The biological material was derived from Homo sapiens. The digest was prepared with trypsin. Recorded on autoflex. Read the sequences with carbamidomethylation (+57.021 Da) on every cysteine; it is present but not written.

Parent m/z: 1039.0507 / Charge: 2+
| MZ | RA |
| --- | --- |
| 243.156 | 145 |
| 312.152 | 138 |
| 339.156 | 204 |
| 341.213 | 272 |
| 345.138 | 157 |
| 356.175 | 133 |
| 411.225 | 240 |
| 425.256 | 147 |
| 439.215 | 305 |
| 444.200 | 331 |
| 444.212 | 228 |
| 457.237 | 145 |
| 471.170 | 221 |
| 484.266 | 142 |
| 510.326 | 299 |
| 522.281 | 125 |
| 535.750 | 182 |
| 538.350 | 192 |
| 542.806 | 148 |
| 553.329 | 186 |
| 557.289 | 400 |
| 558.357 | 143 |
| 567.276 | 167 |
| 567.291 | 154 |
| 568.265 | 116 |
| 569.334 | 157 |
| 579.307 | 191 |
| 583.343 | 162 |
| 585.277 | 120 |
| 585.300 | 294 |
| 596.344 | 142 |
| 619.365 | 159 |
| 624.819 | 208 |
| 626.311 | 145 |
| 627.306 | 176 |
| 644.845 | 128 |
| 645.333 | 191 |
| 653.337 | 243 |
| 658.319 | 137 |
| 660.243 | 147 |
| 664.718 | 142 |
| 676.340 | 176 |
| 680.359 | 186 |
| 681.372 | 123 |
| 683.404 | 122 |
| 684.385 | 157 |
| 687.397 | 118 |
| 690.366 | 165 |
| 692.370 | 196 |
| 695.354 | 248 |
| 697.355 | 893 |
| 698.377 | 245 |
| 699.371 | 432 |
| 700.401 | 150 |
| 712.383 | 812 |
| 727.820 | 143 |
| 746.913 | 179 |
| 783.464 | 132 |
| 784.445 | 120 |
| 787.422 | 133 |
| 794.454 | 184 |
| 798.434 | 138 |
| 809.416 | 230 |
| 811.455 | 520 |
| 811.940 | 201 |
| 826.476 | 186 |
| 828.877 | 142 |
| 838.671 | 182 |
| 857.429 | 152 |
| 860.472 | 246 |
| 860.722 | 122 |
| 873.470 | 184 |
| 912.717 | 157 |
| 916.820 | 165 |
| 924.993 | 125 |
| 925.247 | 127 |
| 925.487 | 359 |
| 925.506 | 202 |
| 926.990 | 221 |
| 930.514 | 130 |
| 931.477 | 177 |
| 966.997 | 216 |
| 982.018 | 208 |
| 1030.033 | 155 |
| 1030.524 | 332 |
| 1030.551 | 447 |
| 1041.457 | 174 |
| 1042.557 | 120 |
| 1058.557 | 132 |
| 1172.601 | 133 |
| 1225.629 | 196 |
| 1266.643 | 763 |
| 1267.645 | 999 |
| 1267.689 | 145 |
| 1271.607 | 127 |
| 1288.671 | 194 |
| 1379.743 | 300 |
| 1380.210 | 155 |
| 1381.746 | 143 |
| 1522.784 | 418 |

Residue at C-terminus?
Arginine (R)

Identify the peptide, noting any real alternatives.
EVEVQLLPELEEMILHR
Match confidence: almost certain

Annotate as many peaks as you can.
| m/z | ion |
|---|---|
| 425.256 | y3 |
| 439.215 | b4-H2O |
| 457.237 | b4 |
| 538.350 | y4 |
| 557.289 | a5 |
| 567.276 | b5-H2O |
| 568.265 | b5-NH3 |
| 585.277 | b5 |
| 585.300 | y9++ |
| 624.819 | y10-H2O++ |
| 680.359 | b6-H2O |
| 681.372 | y11-H2O++ |
| 690.366 | y11++ |
| 698.377 | b6 |
| 746.913 | y12++ |
| 798.434 | y6 |
| 811.455 | b7 |
| 860.472 | y14++ |
| 924.993 | y15++ |
| 1030.033 | parent-H2O++ |
| 1030.551 | parent-NH3++ |
| 1266.643 | y10 |
| 1267.645 | y10 13C |
| 1379.743 | y11 |

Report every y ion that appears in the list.
y3, y4, y6, y9, y10, y11, y12, y14 and y15.